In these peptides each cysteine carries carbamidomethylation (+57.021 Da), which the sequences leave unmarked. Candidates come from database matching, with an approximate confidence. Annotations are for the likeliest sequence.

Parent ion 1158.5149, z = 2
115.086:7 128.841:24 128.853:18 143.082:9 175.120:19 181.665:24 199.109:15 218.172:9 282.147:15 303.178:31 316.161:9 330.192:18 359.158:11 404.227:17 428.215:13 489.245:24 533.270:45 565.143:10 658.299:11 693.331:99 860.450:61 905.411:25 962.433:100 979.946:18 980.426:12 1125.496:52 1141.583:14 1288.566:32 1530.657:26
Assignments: {"y9": 962.433, "y6": 693.331, "y10": 1125.496, "y11": 1288.566, "y2": 303.178, "y14": 1530.657, "y8": 905.411, "y4": 489.245, "y1": 175.120, "internal PT": 199.109, "internal PTTQ": 428.215, "b7": 658.299, "b4": 359.158, "b2": 143.082, "a2": 115.086}
Call: AATDPTTQGGQYYGPDGFGEQR - very strong
Molecular formula: C99H142N28O37; Precursor mass error: +2.7 ppm; Explained intensity: 62%; Backbone bonds with an ion: 12 of 21; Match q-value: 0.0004; Observed mass: 2315.015 Da; Stretches of unproven order: T3-D4, P5-T7, G9-Q11, P15-D16, G17-F18, G19-E20

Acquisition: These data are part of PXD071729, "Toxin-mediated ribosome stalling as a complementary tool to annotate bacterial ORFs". Origin (species): Mycobacterium tuberculosis H37Rv. Proteolytic enzyme: trypsin. Instrument = Orbitrap Eclipse.